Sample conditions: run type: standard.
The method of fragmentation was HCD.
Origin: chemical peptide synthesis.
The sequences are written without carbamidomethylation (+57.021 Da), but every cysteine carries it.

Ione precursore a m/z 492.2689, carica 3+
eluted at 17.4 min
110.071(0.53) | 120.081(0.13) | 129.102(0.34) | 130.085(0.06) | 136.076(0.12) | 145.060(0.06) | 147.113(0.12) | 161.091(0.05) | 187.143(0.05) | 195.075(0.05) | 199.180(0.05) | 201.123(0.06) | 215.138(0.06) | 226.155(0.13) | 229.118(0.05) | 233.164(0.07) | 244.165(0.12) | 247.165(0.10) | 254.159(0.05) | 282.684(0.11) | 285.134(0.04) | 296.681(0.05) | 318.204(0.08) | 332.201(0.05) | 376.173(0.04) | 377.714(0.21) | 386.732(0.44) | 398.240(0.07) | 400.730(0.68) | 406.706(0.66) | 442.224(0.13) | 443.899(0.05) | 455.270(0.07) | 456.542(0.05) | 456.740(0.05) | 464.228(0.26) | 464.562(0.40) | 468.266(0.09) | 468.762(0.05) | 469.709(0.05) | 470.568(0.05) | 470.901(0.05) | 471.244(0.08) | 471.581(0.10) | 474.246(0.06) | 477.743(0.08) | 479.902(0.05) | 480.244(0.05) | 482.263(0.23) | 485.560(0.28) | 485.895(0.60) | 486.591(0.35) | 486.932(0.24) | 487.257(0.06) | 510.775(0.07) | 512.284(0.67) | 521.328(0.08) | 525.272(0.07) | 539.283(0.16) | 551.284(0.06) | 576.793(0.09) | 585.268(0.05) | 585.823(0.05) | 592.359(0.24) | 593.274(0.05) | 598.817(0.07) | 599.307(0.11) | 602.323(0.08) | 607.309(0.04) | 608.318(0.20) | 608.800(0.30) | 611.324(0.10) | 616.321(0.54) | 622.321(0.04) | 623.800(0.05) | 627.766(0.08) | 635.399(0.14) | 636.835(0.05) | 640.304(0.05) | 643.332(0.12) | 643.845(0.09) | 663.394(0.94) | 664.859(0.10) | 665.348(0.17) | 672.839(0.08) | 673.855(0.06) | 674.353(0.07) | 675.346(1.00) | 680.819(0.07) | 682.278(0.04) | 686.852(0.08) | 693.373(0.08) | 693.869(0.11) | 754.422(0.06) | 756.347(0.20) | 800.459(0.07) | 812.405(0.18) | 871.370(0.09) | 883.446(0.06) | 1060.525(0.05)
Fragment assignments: 147.113 (y1+) | 244.165 (y2+) | 398.240 (y4+) | 512.284 (y6+) | 675.346 (y7+) | 812.405 (y8+) | 406.706 (y8++) | 883.446 (y9+) | 442.224 (y9++) | 477.743 (y10++) | 611.324 (y13++) | 254.159 (b2+) | 592.359 (b6+) | 296.681 (b6++) | 663.394 (b7+) | 332.201 (b7++) | 800.459 (b8+) | 400.730 (b8++) | 482.263 (b9++) | 510.775 (b10++) | 539.283 (b11++) | 616.321 (b13++) | 129.102 (y1-H2O+) | 130.085 (y1-NH3+) | 226.155 (y2-H2O+) | 1060.525 (b11-NH3+) | 607.309 (b13-H2O++) | 635.399 (a7+) | 486.591 (p-NH3+++) | 110.071 (imm(H)) | 136.076 (imm(Y))
Top hit: PRGPIAAHYGGPGPK (confident, 99%)
Modifications: none | Formula: C67H103N21O17 | Calculated mass: 1473.7841 Da | Mass error: +0.5 ppm | Matched intensity: 53% | Cleavages seen: 10 of 14 | Observed mass: 1473.785 Da